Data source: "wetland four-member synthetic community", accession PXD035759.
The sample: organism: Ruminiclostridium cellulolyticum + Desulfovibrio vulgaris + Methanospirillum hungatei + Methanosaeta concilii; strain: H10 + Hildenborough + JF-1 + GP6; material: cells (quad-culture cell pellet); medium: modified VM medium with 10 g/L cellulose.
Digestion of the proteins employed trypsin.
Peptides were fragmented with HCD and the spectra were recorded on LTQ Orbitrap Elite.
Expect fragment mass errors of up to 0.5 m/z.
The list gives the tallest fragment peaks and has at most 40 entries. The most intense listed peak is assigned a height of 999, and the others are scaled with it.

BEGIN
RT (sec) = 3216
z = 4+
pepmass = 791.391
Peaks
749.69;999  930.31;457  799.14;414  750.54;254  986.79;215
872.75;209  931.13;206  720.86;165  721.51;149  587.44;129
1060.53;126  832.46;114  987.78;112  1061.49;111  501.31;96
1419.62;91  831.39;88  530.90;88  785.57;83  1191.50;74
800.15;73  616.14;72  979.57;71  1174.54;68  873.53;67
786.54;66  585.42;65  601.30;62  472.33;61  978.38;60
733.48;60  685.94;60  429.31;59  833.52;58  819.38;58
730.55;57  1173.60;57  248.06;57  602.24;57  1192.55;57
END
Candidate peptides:
- ELADM(+15.99)NEGDSLLDFVGPLGIASHLEGYRK: high
Formula: C138H216N36O47S | Explained intensity: 62% | Backbone bonds with an ion: 11 of 28 | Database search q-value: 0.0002 | Protein match: Oxidoreductase FAD/NAD(P)-binding domain protein (Ccel_2546, B8I6A9) | Protein positions: 72-100 | Order not fixed by the main ion series: E1-D4, M5-E7, G8-L11, P17-L18, A21-K29
Labelled peaks:
mz,ion
429.31,b4
530.90,y9²⁺
587.44,y10²⁺
616.14,y11²⁺
720.86,y13²⁺
749.69,y14²⁺
799.14,y15²⁺
819.38,b7
872.75,y16²⁺
930.31,y17²⁺
986.79,y18²⁺
1060.53,y9
1173.60,y10
1174.54,b11-NH3
1191.50,b11
1192.55,b11 iso1
1419.62,b13